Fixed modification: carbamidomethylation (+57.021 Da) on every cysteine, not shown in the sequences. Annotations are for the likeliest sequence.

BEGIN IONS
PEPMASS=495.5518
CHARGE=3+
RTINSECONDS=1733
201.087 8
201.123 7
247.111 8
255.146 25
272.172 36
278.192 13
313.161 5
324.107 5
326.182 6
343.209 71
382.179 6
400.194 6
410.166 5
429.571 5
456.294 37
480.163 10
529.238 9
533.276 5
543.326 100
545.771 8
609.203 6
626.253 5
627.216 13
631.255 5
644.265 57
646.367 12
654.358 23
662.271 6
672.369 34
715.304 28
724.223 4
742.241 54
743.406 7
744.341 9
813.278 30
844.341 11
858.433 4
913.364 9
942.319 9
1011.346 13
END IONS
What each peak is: 272.172 -> y(2), 343.209 -> y(3), 456.294 -> y(4), 543.326 -> y(5), 672.369 -> y(6), 743.406 -> y(7), 858.433 -> y(8), 324.107 -> b(2), 627.216 -> b(5), 742.241 -> b(6), 813.278 -> b(7), 942.319 -> b(8), 255.146 -> y(2)-NH3, 326.182 -> y(3)-NH3, 654.358 -> y(6)-H2O, 313.161 -> b(3)-H3PO4, 400.194 -> b(4)-H3PO4, 480.163 -> b(4)-H2O, 529.238 -> b(5)-H3PO4, 609.203 -> b(5)-H2O, 644.265 -> b(6)-H3PO4, 715.304 -> b(7)-H3PO4, 844.341 -> b(8)-H3PO4, 1011.346 -> b(9)-H2O, 201.087 -> int AE, 201.123 -> int SL
Likeliest peptide: RS[Phospho]SSEDAESLAPR
P(correct): 80%
Lower-ranked matches: RSS[Phospho]SEDAESLAPR [20%]
The doubt is over which residue is modified.
Protein: La-related protein 7 (LARP7, Q4G0J3)
Position in protein: 297-309

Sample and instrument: This one is from Homo sapiens. Recorded for this sample: strain: Jurkat (CD22BBz CAR clone) co-incubated with NALM6; material: cells; time: 15 min co-incubation; extract: phosphopeptides (TiO2 and Fe-NTA enrichment); fraction: high pH fraction 6. Enzymatic digestion was performed using trypsin. The measurements used Q Exactive HF-X as the mass spectrometer and HCD for fragmentation.